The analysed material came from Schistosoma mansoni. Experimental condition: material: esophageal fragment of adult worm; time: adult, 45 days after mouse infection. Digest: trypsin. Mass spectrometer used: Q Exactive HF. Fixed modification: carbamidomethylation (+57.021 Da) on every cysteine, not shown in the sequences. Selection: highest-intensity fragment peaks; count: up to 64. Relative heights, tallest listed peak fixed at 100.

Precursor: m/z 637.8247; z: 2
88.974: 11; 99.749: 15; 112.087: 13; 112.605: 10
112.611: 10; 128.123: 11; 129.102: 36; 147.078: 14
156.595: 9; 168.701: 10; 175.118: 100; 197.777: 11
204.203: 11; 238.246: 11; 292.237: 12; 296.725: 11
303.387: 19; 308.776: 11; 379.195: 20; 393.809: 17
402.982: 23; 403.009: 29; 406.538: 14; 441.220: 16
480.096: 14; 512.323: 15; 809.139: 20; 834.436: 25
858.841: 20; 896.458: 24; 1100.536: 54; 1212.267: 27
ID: not identified
Precursor neutral mass: 1273.635 Da